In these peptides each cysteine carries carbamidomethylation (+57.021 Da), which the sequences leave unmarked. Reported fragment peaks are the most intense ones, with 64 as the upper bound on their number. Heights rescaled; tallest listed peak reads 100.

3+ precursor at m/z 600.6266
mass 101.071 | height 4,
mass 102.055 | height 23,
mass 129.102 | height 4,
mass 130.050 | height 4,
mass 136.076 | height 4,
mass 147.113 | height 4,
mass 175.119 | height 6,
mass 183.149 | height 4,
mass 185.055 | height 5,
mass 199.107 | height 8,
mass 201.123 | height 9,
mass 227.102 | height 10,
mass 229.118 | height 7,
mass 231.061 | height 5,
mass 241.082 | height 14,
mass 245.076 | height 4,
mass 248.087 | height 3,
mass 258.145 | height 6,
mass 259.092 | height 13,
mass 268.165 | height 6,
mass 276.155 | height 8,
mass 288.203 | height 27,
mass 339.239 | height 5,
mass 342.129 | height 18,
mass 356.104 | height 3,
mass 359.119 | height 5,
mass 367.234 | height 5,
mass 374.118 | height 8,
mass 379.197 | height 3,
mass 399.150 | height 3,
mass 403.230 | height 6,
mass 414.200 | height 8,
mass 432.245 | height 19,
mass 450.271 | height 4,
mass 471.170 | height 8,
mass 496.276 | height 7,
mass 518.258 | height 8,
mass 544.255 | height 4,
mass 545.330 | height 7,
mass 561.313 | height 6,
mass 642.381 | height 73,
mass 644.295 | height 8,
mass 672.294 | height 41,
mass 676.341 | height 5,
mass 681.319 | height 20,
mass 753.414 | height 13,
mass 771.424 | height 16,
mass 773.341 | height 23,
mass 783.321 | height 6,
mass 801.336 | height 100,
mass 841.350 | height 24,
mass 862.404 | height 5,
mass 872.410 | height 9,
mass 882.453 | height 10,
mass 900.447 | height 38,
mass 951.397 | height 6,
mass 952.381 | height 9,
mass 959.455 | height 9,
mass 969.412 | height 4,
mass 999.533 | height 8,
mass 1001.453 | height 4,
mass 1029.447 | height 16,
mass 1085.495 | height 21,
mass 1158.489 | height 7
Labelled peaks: 102.055 [Imm-E] | 129.102 [y1-H2O] | 147.113 [y1] | 199.107 [internal EP-CO] | 201.123 [internal EV-CO] | 227.102 [internal EP] | 229.118 [internal EV] | 241.082 [internal EE-H2O] | 258.145 [y2-H2O] | 259.092 [internal EE] | 268.165 [internal PLG] | 276.155 [y2] | 367.234 [internal PLGV] | 432.245 [y4] | 496.276 [internal PLGVE] | 545.330 [y5] | 642.381 [y6] | 644.295 [a6] | 672.294 [b6] | 753.414 [y7-H2O] | 771.424 [y7] | 773.341 [a7] | 783.321 [b7-H2O] | 801.336 [b7] | 882.453 [y8-H2O] | 999.533 [y9] | 1001.453 [a9] | 1029.447 [b9] | 1158.489 [b10]
ID: RGAEEEEVEEPLGVEK (confidence 99%)
Elemental formula: C75H122N20O31 | Calculated mass: 1798.8585 Da | Precursor error: -0.3 ppm | Explained intensity: 61% | Bond coverage: 8 of 15 | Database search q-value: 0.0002 | Observed mass: 1798.858 Da | Order taken from the database: R1-E6, V8-E9, G13-V14

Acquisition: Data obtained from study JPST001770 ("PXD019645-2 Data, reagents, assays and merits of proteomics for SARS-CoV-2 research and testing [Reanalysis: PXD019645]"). Protease used: trypsin. The peptides were measured on Orbitrap Fusion Lumos.